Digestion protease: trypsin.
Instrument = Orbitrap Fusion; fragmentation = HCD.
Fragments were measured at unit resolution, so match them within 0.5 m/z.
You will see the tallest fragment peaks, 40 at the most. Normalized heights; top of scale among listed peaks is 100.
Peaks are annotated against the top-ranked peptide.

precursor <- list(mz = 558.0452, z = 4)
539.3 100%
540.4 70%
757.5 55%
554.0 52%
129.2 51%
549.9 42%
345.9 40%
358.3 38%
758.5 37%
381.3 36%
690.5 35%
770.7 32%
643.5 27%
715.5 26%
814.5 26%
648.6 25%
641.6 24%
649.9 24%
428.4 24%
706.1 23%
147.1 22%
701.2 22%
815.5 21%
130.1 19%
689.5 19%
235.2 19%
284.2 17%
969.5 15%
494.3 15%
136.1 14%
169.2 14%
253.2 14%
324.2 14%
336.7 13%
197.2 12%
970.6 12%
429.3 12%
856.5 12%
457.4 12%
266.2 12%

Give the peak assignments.
129.2 -> y1-H2O, 345.9 -> y6^2+, 381.3 -> y3, 690.5 -> y6, 770.7 -> b13^2+, 648.6 -> y16^3+, 706.1 -> y18^3+ or b12^2+, 147.1 -> y1, 284.2 -> y2, 494.3 -> y4, 136.1 -> Imm-Y, 266.2 -> y2-H2O

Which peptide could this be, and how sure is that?
1. NGDHFSYFSRSLKPVLPHK	very high

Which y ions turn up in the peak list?
y1, y2, y3, y4, y6 and y16.